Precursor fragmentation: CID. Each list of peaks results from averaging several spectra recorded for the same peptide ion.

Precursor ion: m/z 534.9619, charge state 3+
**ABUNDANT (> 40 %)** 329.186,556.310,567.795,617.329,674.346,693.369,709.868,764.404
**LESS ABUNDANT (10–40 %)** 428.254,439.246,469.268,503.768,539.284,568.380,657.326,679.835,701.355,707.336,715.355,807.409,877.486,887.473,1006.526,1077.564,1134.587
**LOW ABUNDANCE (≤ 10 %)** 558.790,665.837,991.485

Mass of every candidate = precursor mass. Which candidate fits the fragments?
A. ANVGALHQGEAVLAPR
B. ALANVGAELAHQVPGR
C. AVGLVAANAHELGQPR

Best fit: B
Number of matched b and y ions: 2 for A, 17 for B and 0 for C.

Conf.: 0.99
Peak assignments:
  329.19 y3 +PGR
  428.25 y4 +V
  556.31 y5 +Q
  693.37 y6 +H
  764.40 y7 +A
  877.49 y8 +L
  439.25 y8++
  1006.53 y9 +E
  503.77 y9++
  1077.56 y10 +A
  539.28 y10++
  1134.59 y11 +G
  567.80 y11++
  617.33 y12++ +V
  674.35 y13++ +N
  709.87 y14++ +A
  469.27 b5
  558.79 y11-H2O++
  665.84 y13-NH3++
  701.36 y14-NH3++